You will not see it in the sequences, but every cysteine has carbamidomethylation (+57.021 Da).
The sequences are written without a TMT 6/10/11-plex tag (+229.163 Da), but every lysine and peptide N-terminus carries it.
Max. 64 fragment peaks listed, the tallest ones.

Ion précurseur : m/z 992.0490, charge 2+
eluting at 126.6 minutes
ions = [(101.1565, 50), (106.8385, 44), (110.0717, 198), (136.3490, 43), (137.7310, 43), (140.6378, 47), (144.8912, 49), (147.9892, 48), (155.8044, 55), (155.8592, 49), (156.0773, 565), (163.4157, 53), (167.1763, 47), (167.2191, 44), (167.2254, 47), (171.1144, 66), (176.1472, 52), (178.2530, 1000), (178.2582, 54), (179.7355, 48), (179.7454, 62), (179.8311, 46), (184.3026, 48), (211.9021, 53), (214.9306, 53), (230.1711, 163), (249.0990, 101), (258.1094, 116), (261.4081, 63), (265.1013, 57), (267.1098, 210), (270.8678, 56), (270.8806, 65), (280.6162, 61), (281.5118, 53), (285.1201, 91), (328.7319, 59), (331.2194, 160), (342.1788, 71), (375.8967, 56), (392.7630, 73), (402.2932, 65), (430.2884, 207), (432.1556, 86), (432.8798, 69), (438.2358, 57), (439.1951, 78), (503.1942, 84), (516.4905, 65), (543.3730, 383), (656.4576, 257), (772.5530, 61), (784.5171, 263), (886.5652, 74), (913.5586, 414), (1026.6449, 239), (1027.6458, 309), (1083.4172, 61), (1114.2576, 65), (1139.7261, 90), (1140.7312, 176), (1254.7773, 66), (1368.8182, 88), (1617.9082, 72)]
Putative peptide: TVLIQELINNIAM[+15.9949]EH
How sure: 99%
PTMs: oxidation on M13
Molecular formula: C84[13C]4H148N21[15N]O27S
Precursor error: +6.3 ppm
Explained intensity: 53%
Source protein: ATP synthase subunit beta (atpD, B8FZ34)
Protein positions: 159-173
Taxon: Desulfitobacterium hafniense
Observed mass: 1982.083 Da
Specificity: one end was not made by the enzyme
Fragment ions:
* 156.0773 = y(1)
* 913.5586 = b(6)
* 543.3730 = b(3)
* 1027.6458 = b(7) isotope
* 784.5171 = b(5)
* 656.4576 = b(4)
* 1026.6449 = b(7)
* 267.1098 = y(2)-H2O
* 430.2884 = b(2)
* 110.0717 = imm. H
* 230.1711 = intact tag
* 331.2194 = b(1)
* 258.1094 = int(QE)
* 285.1201 = y(2)
* 1139.7261 = b(8)
* 432.1556 = y(3)
* 503.1942 = y(4)
* 439.1951 = y(4)-CH4SO
* 342.1788 = int(INN)
* 402.2932 = a(2)

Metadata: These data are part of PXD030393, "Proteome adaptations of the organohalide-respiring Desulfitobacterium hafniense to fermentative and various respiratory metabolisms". The sample was prepared from Desulfitobacterium hafniense DCB-2. Experimental condition: strain: DCB-2; material: cells; extract: OFF-Gel peptide fraction; fraction: 02. The protease used was trypsin. MS/MS on Orbitrap Fusion Lumos, fragmentation by HCD.